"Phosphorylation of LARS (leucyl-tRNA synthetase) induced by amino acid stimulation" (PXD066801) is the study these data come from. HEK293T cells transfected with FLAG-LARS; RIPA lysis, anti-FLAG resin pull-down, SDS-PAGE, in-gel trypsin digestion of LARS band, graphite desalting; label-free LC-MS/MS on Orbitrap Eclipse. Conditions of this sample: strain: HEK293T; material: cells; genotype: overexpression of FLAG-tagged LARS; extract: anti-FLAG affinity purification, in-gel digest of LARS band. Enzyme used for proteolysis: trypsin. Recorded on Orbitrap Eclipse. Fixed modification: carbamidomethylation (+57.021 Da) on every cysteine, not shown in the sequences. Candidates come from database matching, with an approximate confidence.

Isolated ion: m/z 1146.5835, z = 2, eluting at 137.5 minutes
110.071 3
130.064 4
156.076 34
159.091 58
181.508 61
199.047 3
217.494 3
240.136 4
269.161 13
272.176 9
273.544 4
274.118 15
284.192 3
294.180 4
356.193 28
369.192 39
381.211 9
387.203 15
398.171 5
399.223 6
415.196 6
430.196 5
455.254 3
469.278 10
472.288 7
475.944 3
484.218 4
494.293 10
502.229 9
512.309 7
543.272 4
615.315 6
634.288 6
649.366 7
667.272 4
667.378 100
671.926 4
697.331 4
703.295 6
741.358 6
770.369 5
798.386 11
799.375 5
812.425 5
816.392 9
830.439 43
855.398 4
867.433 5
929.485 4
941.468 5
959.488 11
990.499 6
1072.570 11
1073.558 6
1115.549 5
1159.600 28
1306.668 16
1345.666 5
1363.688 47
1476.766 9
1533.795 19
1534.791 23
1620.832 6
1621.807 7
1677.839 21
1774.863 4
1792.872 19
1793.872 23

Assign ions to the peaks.
156.08: y1 +H, 269.16: y2 +L, 356.19: y3 +S, 469.28: y4 +I, 667.38: y6 +PT, 830.44: y7 +Y, 959.49: y8 +E, 1072.57: y9 +L, 1159.60: y10 +S, 1306.67: y11 +F, 1363.69: y12 +G, 1476.77: y13 +L, 1533.80: y14 +G, 1620.83: y15 +S, 1677.84: y16 +G, 1792.87: y17 +D, 387.20: b3 +LSW, 615.32: b5 +LD, 816.39: b8 +GSG, 929.49: b9 +L, 649.37: y6-H2O, 812.43: y7-H2O, 941.47: y8-H2O, 1345.67: y12-H2O, 1774.86: y17-H2O, 369.19: b3-H2O, 741.36: b7-H2O, 798.39: b8-H2O, 1115.55: b11-H2O, 274.12: internal SW, 399.22: internal PTIS, 415.20: internal WLD, 502.23: internal SWLD, 512.31: internal PTISL, 110.07: imm(H), 159.09: imm(W), 1534.79: y14+i, 1793.87: y17+i

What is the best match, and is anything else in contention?
LSWLDGSGLGFSLEYPTISLH (99%)

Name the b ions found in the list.
b3, b5, b8 and b9.

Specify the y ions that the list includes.
y1, y2, y3, y4, y6, y7, y8, y9, y10, y11, y12, y13, y14, y15, y16 and y17.

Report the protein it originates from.
Methylosome subunit pICln (CLNS1A, P54105), residues 44 to 64.